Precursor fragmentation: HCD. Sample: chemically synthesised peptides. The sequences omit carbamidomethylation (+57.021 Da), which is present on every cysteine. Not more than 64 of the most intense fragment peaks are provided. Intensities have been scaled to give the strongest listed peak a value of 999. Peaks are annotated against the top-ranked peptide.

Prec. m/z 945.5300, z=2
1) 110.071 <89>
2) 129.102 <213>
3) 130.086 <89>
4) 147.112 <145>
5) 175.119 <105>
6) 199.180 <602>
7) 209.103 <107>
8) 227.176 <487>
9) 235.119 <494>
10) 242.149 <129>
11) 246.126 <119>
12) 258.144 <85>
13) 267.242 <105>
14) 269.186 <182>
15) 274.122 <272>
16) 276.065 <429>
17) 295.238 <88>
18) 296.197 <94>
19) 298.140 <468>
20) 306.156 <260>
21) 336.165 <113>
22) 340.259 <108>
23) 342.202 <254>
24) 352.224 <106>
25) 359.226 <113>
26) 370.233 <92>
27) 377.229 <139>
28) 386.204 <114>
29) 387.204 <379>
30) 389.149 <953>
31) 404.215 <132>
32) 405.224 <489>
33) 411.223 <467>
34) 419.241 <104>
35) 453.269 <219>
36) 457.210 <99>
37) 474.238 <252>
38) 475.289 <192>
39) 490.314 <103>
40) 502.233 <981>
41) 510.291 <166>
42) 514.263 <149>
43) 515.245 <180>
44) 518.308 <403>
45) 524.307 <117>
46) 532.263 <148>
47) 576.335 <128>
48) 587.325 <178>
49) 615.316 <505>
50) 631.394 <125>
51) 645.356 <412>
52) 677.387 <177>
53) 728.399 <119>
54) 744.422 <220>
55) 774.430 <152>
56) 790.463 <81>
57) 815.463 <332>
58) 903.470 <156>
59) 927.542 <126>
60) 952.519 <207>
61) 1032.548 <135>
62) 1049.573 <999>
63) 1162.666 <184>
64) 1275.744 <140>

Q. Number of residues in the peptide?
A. Number of residues: 16.

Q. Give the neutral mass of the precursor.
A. Evaluating 2 × (m/z − 1.00728) gives 1889.045 Da.

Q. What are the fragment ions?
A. 147.11 (y(1) +K); 404.22 (y(3) +QE); 645.36 (y(5) +LQ); 744.42 (y(6) +V); 815.46 (y(7) +A); 952.52 (y(8) +H); 1049.57 (y(9) +P); 1162.67 (y(10) +L); 1275.74 (y(11) +L); 227.18 (b(2) +II); 342.20 (b(3) +D); 502.23 (b(4) +C); 615.32 (b(5) +L); 728.40 (b(6) +L); 129.10 (y(1)-H2O); 130.09 (y(1)-NH3); 258.14 (y(2)-H2O); 386.20 (y(3)-H2O); 514.26 (y(4)-H2O); 515.25 (y(4)-NH3); 1032.55 (y(9)-NH3); 199.18 (a(2)); 474.24 (a(4)); 587.33 (a(5)); 209.10 (internal HA); 235.12 (internal PH); 242.15 (internal LQ); 246.13 (internal CL-CO); 274.12 (internal CL); 276.07 (internal DC); 306.16 (internal PHA); 340.26 (internal LLL); 387.20 (internal CLL); 389.15 (internal IDC); 405.22 (internal PHAV); 419.24 (internal LPHA); 518.31 (internal PHAVL); 110.07 (imm. H)

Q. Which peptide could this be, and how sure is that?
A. IIDCLLLPHAVLQQEK
Confidence in the match: 0.99

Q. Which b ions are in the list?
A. b2, b3, b4, b5 and b6.

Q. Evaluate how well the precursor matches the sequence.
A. The calculated m/z comes out at 945.5295, for an error of +0.5 ppm.